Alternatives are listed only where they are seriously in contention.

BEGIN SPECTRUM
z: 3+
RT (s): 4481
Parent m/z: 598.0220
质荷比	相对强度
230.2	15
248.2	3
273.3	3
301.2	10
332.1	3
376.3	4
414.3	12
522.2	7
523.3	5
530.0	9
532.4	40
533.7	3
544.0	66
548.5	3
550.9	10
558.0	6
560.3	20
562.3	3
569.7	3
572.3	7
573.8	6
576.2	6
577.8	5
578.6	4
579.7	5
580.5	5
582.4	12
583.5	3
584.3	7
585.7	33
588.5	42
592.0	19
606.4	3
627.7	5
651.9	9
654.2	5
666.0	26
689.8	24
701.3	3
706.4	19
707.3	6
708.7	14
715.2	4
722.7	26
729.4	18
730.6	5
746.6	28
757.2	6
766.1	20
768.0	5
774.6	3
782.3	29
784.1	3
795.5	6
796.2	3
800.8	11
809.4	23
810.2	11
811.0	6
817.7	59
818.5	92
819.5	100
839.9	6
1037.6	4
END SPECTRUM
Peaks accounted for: 706.4 [y6], 532.4 [y7++ +K[TMT6plex]], 689.8 [y9++ +WE], 746.6 [y10++ +L], 301.2 [b1 +[TMT6plex]-A], 414.3 [b2 +L], 729.4 [b4 +WE], 544.0 [b5++ +K[TMT6plex]], 666.0 [b7++ +PF], 722.7 [b8++ +I], 766.1 [b9++ +S], 809.4 [b10++ +S], 332.1 [y3-NH3], 582.4 [b3-H2O], 273.3 [a1], 572.3 [a3], 800.8 [b10-H2O++ or b10-NH3++], 583.5 [b3-H2O 13C], 707.3 [y6 13C], 730.6 [b4 13C]
Candidate: [TMT6plex]-ALWEK[TMT6plex]PFISSR
Chance of being right: 99%
Formula: C79[13C]8H136N18[15N]2O20
Calculated monoisotopic mass: 1791.0449 Da
Mass error: -0.4 ppm
Share of listed intensity explained: 38%
Backbone bonds with an ion: 8 of 10
From protein: Kallistatin (SERPINA4, P29622)
Protein positions: 217-227
Measured neutral mass: 1791.044 Da

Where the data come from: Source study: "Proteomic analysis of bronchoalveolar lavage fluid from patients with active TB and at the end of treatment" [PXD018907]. Sample organism: Homo sapiens. Recorded for this sample: material: bronchoalveolar lavage fluid supernatant; mixed groups: active TB pretreatment and end of treatment in one TMT set; extract: albumin and IgG depleted, C18 StageTip fractionated peptides; fraction: fraction 9. For digestion, trypsin was used. Instrument: Orbitrap Fusion Lumos (fragmentation by CID). MS2 resolution: low (0.5 m/z tolerance).